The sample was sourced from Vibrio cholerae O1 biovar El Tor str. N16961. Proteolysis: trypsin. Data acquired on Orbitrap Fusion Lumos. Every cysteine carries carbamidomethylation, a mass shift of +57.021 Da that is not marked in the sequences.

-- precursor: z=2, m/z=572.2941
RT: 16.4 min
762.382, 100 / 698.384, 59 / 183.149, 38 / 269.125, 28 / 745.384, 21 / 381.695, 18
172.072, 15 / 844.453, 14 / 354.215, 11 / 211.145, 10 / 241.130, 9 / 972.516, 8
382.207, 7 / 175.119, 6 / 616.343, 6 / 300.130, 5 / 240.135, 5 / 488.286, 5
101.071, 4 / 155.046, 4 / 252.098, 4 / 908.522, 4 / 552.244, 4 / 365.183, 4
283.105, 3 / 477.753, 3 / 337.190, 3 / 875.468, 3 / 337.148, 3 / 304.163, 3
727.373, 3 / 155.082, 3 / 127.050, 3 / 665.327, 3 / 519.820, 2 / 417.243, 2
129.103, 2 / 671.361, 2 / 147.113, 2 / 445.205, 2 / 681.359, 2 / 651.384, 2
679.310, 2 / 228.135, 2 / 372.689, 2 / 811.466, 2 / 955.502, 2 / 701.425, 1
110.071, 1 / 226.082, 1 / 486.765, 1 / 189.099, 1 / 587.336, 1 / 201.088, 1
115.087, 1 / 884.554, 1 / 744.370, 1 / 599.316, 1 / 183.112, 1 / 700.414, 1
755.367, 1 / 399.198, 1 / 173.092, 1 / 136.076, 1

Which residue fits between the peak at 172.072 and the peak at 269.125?
The separation is 97.053, consistent with proline (P) at residue mass 97.053.

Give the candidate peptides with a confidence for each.
GNPIPLTM[Oxidation]ER
Reliability: secure

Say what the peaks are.
155.046 is b2-NH3 | 172.072 is b2 | 175.119 is y1 | 183.149 is int PI-CO | 211.145 is int PI | 241.130 is a3 | 252.098 is b3-NH3 | 269.125 is b3 | 304.163 is y2 | 354.215 is a4 | 365.183 is b4-NH3 | 372.689 is y6-H2O²⁺ | 381.695 is y6²⁺ | 382.207 is b4 | 477.753 is y8-H2O²⁺ | 486.765 is y8²⁺ | 552.244 is y4 | 665.327 is y5 | 698.384 is y6-CH4SO | 744.370 is y6-H2O | 762.382 is y6 | 811.466 is y7-CH4SO | 875.468 is y7 | 908.522 is y8-CH4SO | 955.502 is y8-NH3 | 972.516 is y8

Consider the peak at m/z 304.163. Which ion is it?
Peak m/z 304.163 -> y2: the last 2 residues (ER), charge 1+.

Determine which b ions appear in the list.
b2, b3 and b4.

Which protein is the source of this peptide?
Iron-containing alcohol dehydrogenase (VC_1147, Q9KSV9), residues 370 to 379.

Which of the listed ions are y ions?
y1, y2, y4, y5, y6, y7 and y8.